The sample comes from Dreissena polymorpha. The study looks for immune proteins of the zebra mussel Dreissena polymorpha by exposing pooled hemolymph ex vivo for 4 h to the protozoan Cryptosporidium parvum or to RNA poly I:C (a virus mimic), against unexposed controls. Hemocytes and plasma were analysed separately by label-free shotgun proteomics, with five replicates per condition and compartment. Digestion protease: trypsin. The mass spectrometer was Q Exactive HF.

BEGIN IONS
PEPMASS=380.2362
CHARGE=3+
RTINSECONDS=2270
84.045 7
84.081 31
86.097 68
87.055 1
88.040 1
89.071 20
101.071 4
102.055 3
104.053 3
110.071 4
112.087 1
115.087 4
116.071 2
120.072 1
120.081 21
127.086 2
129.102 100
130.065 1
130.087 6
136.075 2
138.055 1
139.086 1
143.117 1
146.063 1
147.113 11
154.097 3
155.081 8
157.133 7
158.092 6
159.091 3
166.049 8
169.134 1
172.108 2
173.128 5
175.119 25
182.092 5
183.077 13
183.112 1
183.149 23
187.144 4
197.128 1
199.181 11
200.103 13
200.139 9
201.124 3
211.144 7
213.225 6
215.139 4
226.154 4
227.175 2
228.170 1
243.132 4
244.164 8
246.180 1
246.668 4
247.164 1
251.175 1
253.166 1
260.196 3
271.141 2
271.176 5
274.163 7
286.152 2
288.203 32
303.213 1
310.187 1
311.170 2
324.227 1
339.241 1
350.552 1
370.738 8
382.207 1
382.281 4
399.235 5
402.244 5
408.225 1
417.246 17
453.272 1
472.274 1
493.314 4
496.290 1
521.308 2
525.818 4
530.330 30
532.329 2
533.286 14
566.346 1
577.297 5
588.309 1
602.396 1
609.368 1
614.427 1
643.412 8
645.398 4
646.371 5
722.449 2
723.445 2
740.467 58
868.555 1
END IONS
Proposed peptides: {"AQAKPILELR": "very strong, 99%"}
Mods: none | Elemental formula: C51H91N15O14 | Matched intensity: 57% | Bond coverage: 8 of 9 | Source protein: ELMO domain-containing protein (DPMN_175949, A0A9D4E635) | Measured neutral mass: 1137.687 Da | Order taken from the database: A1-Q2
Annotated peaks: 175.119 is y1 +R; 288.203 is y2 +L; 417.246 is y3 +E; 530.330 is y4 +L; 643.412 is y5 +I; 740.467 is y6 +P; 370.738 is y6^2; 868.555 is y7 +K; 200.103 is b2 +AQ; 271.141 is b3 +A; 399.235 is b4 +K; 496.290 is b5 +P; 609.368 is b6 +I; 722.449 is b7 +L; 158.092 is y1-NH3; 271.176 is y2-NH3; 723.445 is y6-NH3; 525.818 is y9-NH3^2; 182.092 is b2-H2O; 183.077 is b2-NH3; 382.207 is b4-NH3; 172.108 is a2; 183.149 is internal PI-CO; 199.181 is internal IL-CO; 200.139 is internal AK; 211.144 is internal PI; 215.139 is internal LE-CO; 226.154 is internal KP; 227.175 is internal IL; 243.132 is internal LE; 324.227 is internal PIL; 339.241 is internal KPI; 453.272 is internal PILE; 84.045 is Imm-E-H2O; 84.081 is Imm-K-NH3; 86.097 is Imm-L/I; 101.071 is Imm-Q; 102.055 is Imm-E; 112.087 is Imm-R-NH3